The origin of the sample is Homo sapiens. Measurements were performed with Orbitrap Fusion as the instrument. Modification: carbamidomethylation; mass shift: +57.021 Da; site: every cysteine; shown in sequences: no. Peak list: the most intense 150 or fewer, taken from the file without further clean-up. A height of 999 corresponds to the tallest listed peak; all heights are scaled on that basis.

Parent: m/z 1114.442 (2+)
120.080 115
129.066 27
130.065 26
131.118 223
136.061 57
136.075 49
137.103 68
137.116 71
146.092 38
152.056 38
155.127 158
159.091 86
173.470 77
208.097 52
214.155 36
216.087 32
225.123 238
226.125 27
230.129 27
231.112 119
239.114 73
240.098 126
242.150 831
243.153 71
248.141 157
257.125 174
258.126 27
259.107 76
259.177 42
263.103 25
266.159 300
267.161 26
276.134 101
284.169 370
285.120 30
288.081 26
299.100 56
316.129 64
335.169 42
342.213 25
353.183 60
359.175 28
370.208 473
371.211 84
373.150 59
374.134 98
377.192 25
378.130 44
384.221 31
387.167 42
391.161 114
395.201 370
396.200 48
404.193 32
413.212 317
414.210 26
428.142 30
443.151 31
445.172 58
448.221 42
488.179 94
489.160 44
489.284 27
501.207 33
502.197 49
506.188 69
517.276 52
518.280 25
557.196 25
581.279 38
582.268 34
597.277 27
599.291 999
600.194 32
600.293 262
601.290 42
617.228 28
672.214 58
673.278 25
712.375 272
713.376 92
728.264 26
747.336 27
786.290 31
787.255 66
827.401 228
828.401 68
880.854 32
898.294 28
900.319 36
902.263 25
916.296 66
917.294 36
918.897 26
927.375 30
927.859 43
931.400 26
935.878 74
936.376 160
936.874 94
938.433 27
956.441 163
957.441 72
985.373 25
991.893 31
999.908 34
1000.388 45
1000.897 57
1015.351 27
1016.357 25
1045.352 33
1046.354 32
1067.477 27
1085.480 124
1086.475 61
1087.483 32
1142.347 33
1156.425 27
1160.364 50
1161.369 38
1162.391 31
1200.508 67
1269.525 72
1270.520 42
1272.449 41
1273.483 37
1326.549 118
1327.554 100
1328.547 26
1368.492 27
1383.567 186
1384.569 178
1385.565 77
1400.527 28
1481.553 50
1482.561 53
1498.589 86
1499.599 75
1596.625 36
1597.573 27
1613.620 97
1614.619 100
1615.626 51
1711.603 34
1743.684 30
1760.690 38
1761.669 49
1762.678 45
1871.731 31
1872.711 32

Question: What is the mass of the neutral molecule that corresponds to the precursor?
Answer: Taking the proton mass 1.00728 off the m/z and then multiplying by 2 gives 2226.869 Da.

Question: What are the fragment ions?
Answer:
155.127 y1 +K[+8.0142]
284.169 y2 +E
413.212 y3 +E
599.291 y4 +W
712.375 y5 +I
827.401 y6 +D
956.441 y7 +E
1085.480 y8 +E
1200.508 y9 +D
1481.553 y12 +GGS[+79.9663]
1711.603 y14 +DD
242.150 b2 +IQ
370.208 b3 +Q
517.276 b4 +F
747.336 b6 +DD
1272.449 b11
137.116 y1-H2O
266.159 y2-H2O
395.201 y3-H2O
581.279 y4-H2O
582.268 y4-NH3
938.433 y7-H2O
1067.477 y8-H2O
1269.525 y10-H3PO4
1326.549 y11-H3PO4
1383.567 y12-H3PO4
1613.620 y14-H3PO4
1760.690 y15-H3PO4
880.854 y15-H3PO4(2+)
225.123 b2-NH3
353.183 b3-NH3
214.155 a2
342.213 a3
489.284 a4
248.141 internal-QF-CO
257.125 internal-QQ
263.103 internal-FD
276.134 internal-QF
288.081 internal-DDG
316.129 internal-WE
378.130 internal-FDD
391.161 internal-QFD
404.193 internal-QQF
445.172 internal-WEE
506.188 internal-QFDD
120.080 immonium F
159.091 immonium W
226.125 b2-NH3 isotope
243.153 b2 isotope
258.126 internal-QQ isotope
267.161 y2-H2O isotope
371.211 b3 isotope
396.200 y3-H2O isotope
414.210 y3 isotope
518.280 b4 isotope
600.293 y4 isotope
601.290 y4 2nd isotope
713.376 y5 isotope
828.401 y6 isotope
957.441 y7 isotope
1086.475 y8 isotope
1087.483 y8 2nd isotope
1270.520 y10-H3PO4 isotope
1327.554 y11-H3PO4 isotope
1328.547 y11-H3PO4 2nd isotope
1384.569 y12-H3PO4 isotope
1385.565 y12-H3PO4 2nd isotope
1482.561 y12 isotope
1614.619 y14-H3PO4 isotope
1615.626 y14-H3PO4 2nd isotope
1761.669 y15-H3PO4 isotope
1762.678 y15-H3PO4 2nd isotope

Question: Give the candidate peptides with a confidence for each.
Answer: IQQFDDGGS[+79.9663]DEEDIWEEK[+8.0142]
Certainty: 99%

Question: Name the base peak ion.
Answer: m/z 599.291, ion y4, the last 4 residues (WEEK), charge 1+.

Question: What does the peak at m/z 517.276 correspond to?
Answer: The ion b4 accounts for m/z 517.276: the first 4 residues (IQQF), charge 1+.